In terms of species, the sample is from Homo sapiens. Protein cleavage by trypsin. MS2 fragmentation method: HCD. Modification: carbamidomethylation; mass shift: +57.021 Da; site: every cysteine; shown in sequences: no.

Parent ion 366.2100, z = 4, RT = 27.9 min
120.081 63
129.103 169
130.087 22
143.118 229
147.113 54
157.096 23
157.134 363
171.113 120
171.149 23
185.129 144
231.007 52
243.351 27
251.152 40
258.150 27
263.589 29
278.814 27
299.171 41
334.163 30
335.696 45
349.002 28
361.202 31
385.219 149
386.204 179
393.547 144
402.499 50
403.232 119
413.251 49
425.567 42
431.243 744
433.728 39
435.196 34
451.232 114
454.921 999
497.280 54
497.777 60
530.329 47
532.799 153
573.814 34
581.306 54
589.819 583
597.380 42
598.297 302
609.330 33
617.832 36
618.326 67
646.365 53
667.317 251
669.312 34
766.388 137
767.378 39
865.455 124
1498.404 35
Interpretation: VALNAKVVGGPHGDK (99%)
Mods: none
Elemental formula: C64H108N20O19
Calculated mass: 1460.8100 Da
Protein's organism: Homo sapiens
Precursor neutral mass: 1460.811 Da
Matched peaks: y14^3 = 454.921, y13^3 = 431.243, y12^2 = 589.819, int. AL-CO = 157.134, y7 = 667.317, a2 = 143.118, y1-H2O = 129.103, y11^2 = 532.799, int. AL = 185.129, y12^3 = 393.547, y8 = 766.388, y9 = 865.455, b2 = 171.113, y10^2 isotope = 497.777, y12-NH3^2 = 581.306, y10^2 = 497.280, y1 = 147.113, y13^2 = 646.365, int. NAKV = 413.251, b6 = 597.380, int. ALN = 299.171, y7^2 = 334.163, int. VG = 157.096, y1-NH3 = 130.087